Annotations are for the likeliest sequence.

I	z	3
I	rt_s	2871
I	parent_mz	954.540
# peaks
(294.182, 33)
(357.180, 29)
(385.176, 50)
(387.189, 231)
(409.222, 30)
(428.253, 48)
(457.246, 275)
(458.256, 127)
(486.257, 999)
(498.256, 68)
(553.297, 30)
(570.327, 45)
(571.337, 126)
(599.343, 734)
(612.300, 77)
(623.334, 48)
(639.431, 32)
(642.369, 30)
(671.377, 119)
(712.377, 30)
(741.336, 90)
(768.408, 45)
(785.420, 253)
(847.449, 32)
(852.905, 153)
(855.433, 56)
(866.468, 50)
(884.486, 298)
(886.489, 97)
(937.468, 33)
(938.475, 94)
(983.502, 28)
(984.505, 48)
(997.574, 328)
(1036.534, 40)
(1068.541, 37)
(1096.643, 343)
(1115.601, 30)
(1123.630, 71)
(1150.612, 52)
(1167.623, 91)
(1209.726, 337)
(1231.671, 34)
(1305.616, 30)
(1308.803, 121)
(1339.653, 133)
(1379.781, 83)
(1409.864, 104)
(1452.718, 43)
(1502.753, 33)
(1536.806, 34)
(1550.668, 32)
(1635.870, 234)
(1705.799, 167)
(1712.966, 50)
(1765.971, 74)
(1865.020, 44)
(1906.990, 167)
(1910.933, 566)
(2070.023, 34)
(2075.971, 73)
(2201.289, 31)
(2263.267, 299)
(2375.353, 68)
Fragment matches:
ion	m/z
b4	486.26
b5	599.34
y9	1096.64
y10	1209.73
y8	997.57
y20	2263.27
y7	884.49
y3	457.25
y6	785.42
b3	387.19
y11	1308.80
y5	671.38
int. PSEAIN	612.30
b16	1765.97
y20-NH3^2	1123.63
int. PSEAI	498.26
int. PSEA	385.18
int. LVNT	428.25
y4	570.33
b17	1865.02
y2	294.18
y4-NH3	553.30
int. INE	357.18
b9	983.50
Top candidate: (cam)-ITDVIPSEAINELTVLVLVNTIYFK, leaning, 75% / something unlisted, doubtful, 25%
Observed mass: 2860.598 Da

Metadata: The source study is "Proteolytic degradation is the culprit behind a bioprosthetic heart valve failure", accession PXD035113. This one is from Homo sapiens. Digest: trypsin. The data come from maXis.